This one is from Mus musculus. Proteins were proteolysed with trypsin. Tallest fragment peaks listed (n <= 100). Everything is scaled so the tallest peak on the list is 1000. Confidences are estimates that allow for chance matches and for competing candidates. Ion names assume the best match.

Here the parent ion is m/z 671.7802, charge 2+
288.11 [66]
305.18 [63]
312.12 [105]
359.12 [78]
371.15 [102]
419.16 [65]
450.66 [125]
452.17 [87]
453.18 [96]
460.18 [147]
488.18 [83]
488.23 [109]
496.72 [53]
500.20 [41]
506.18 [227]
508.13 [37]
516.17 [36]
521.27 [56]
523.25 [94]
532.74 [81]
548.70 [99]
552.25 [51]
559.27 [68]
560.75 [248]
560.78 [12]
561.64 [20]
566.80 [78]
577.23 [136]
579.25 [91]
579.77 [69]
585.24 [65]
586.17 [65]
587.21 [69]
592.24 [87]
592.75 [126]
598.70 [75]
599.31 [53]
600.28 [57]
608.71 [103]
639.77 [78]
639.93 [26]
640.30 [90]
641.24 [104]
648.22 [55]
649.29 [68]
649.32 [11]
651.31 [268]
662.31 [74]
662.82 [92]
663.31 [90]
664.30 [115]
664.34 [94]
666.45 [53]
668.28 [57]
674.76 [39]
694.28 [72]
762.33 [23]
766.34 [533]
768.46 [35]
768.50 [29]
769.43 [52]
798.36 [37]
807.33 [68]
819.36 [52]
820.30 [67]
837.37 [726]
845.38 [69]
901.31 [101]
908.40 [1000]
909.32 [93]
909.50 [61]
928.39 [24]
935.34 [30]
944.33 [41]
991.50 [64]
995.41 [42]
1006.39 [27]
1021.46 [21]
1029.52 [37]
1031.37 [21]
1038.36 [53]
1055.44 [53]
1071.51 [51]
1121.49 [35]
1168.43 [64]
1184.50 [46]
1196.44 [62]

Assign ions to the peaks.
523.25 [y4], 651.31 [y6 +AG], 766.34 [y7 +D], 837.37 [y8 +A], 908.40 [y9 +A], 1055.44 [y10 +M[Oxidation]], 1184.50 [y11 +E], 592.75 [y11^2], 288.11 [b3 +SAE], 506.18 [b5 +M[Oxidation]A], 577.23 [b6 +A], 820.30 [b9 +DAG], 935.34 [b10 +D], 1196.44 [b12 +NF], 819.36 [y8-H2O], 371.15 [b4-CH4SO], 488.18 [b5-H2O], 1031.37 [b11-H2O], 359.12 [int. DAGD]

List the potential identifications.
SAEM[Oxidation]AADAGDNFK
How sure: almost certain

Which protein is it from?
Actin-like protein 7B (Actl7b, Q9QY83), residues 85 to 97.

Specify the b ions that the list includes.
b3, b5, b6, b9, b10 and b12.